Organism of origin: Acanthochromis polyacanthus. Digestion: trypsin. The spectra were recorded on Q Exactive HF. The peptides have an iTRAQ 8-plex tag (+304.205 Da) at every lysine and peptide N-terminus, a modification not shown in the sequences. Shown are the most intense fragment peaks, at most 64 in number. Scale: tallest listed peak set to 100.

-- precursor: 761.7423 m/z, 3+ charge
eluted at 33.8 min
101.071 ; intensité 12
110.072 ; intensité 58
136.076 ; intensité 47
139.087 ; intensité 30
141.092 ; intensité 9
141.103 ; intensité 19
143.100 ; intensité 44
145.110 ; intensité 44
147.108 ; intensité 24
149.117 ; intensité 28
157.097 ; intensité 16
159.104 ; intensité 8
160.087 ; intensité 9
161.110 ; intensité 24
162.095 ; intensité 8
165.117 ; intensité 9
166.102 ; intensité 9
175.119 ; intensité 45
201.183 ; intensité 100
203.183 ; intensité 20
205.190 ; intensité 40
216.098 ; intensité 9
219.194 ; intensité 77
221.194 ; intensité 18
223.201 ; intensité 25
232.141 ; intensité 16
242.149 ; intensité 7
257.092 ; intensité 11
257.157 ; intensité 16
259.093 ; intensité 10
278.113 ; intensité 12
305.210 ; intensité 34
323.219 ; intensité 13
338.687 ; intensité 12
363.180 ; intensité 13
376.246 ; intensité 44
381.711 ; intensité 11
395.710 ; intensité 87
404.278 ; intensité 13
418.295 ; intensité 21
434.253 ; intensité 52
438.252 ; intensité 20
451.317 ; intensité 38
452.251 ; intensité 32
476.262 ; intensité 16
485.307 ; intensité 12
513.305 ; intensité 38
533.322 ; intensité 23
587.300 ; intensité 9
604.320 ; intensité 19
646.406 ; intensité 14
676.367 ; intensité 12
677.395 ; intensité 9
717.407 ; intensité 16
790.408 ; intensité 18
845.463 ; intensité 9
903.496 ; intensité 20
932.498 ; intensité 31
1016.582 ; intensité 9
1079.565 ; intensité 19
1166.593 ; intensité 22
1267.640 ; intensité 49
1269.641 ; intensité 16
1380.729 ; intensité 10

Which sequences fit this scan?
AHYNLITSFSQLQLMGR, 0.99

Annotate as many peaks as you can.
175.119	y1 +R
232.141	y2 +G
363.180	y3 +M
476.262	y4 +L
604.320	y5 +Q
717.407	y6 +L
845.463	y7 +Q
932.498	y8 +S
1079.565	y9 +F
1166.593	y10 +S
1267.640	y11 +T
1380.729	y12 +I
376.246	b1 +A
513.305	b2 +H
257.157	b2 2+
676.367	b3 +Y
338.687	b3 2+
790.408	b4 +N
395.710	b4 2+
903.496	b5 +L
452.251	b5 2+
1016.582	b6 +I
587.300	y5-NH3
485.307	a2
216.098	int. SQ
242.149	int. QL
278.113	int. YN
101.071	imm. Q
110.072	imm. H
136.076	imm. Y
305.210	cleaved tag